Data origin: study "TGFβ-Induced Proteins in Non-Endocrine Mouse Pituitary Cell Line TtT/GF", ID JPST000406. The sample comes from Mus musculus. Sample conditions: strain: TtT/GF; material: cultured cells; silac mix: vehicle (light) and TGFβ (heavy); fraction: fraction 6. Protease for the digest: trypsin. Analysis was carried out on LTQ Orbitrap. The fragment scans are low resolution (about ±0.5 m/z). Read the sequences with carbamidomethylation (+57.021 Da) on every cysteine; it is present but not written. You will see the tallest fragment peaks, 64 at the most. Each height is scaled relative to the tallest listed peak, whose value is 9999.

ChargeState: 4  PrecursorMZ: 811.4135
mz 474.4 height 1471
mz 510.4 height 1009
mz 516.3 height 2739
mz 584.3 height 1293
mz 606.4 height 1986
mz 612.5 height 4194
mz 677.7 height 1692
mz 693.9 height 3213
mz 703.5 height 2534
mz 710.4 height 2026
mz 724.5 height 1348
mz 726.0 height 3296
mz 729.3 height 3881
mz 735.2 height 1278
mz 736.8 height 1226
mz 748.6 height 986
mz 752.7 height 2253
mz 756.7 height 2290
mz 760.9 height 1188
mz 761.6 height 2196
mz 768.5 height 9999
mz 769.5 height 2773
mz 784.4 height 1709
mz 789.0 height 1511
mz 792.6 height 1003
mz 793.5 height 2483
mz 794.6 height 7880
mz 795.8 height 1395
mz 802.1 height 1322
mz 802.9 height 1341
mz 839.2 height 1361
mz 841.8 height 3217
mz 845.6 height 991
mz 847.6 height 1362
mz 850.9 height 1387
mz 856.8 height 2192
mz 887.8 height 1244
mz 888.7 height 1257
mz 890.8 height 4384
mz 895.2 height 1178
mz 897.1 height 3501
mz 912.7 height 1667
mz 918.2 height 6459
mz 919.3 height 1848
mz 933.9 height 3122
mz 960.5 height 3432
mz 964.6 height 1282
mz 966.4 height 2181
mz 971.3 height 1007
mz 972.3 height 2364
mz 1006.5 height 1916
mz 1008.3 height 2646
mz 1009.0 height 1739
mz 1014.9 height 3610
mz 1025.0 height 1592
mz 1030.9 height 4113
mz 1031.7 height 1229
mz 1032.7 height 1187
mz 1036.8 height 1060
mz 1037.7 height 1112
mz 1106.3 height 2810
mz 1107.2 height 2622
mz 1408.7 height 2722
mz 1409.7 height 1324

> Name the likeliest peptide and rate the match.
SLENETLNK(+6)EEDCHSPTSK(+6)PPK(+6)PDQPLK(+6) (prob. 0.99)

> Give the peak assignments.
ion	m/z
y5	606.4
y6	703.5
y13^2+	726.0
y16^2+	918.2
y16^3+	612.5
y18^3+	693.9
y23^3+	890.8
y24^3+	933.9
y26^3+	1014.9
b12	1408.7
b15^2+	897.1
b21^3+	802.9
b22^3+	847.6
y4-NH3	474.4
b12 13C	1409.7

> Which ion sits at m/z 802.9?
You are looking at b21^3+ at m/z 802.9, which corresponds to the first 21 residues (SLENETLNKEEDCHSPTSKPP), charge 3+.